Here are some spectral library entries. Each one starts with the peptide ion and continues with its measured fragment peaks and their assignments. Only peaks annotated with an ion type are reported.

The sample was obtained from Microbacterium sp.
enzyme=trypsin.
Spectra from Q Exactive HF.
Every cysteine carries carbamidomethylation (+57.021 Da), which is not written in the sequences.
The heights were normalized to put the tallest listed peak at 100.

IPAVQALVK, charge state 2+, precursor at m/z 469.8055
(70.07, 61) immonium P
(72.08, 12) immonium V
(84.04, 1) immonium Q-NH3
(84.08, 6) immonium K-NH3
(86.10, 100) immonium L/I
(101.07, 5) immonium Q
(129.10, 10) y1-H2O
(130.09, 6) y1-NH3
(141.10, 19) PA-CO internal
(143.12, 32) AV-CO internal
(147.11, 19) y1
(169.10, 25) PA internal
(171.11, 6) AV internal
(183.15, 11) a2
(200.14, 1) VQ-CO internal
(211.14, 9) b2
(228.13, 5) VQ internal
(246.18, 8) y2
(268.17, 5) PAV internal
(282.18, 2) b3
(299.17, 5) AVQ internal
(313.19, 5) QAL internal
(359.26, 2) y3
(370.21, 3) AVQA internal
(396.22, 5) PAVQ internal
(412.26, 2) VQAL internal
(413.26, 8) y8^2
(430.30, 3) y4
(467.26, 9) PAVQA internal
(558.36, 8) y5
(580.35, 12) b6
(657.43, 18) y6
(728.47, 22) y7
(825.52, 11) y8
Reliability: almost certain, 99%